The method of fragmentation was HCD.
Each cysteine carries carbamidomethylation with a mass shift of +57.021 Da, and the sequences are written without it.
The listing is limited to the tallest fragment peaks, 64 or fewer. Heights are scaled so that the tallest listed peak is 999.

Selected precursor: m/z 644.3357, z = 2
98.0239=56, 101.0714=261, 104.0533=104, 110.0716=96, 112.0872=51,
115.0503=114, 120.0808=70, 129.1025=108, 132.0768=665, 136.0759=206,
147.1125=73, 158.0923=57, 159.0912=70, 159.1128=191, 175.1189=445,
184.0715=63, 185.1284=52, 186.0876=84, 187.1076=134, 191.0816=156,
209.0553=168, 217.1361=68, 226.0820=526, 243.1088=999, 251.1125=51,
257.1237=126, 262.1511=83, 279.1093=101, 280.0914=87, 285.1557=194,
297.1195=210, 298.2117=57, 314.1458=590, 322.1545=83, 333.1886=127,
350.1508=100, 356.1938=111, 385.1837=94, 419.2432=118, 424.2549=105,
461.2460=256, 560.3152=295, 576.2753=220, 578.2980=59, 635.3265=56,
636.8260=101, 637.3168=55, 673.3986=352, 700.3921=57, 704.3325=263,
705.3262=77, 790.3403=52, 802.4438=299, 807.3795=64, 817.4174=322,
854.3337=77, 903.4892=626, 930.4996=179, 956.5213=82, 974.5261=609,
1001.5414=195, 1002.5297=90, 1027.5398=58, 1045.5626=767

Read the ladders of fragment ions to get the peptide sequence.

At charge 2+, a precursor m/z of 644.3357 gives a neutral mass of 1286.657 Da.

From the C-terminus, the y series, with water plus one proton (19.018) as its origin:
y1 175.1189: +156.1011 = R
y2 262.1511: +87.0322 = S
y3 333.1886: +71.0375 = A
y4 461.2460: +128.0574 = Q
y5 560.3152: +99.0692 = V
y6 673.3986: +113.0834 = L/I
y7 802.4438: +129.0452 = E
y8 903.4892: +101.0454 = T
y9 974.5261: +71.0369 = A
y10 1045.5626: +71.0365 = A
Going from the last y ion to the whole peptide (MH+): 242.10 = perhaps N + Q (order unknown)

The b series is read from the N-terminus and starts from a proton (1.007):
b2 243.1088: +242.1015 = perhaps N + Q (order unknown)
b3 314.1458: +71.0370 = A
b4 385.1837: +71.0379 = A

That gives [242.1015 Da]AATELVQASR; these steps do not settle the rest. L is written for L/I.

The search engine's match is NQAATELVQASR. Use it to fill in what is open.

242.1015 Da is NQ, whose residues add up to 242.102.
Calculated mass 1286.658 Da; observed 1286.657 Da.

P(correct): 99%
Labelled peaks:
mz,ion
175.12,y(1)
262.15,y(2)
333.19,y(3)
461.25,y(4)
560.32,y(5)
673.40,y(6)
802.44,y(7)
903.49,y(8)
974.53,y(9)
1045.56,y(10)
243.11,b(2)
314.15,b(3)
385.18,b(4)
158.09,y(1)-NH3
956.52,y(9)-H2O
226.08,b(2)-NH3
297.12,b(3)-NH3
635.33,p-H2O^2
101.07,immonium Q
112.09,immonium R-NH3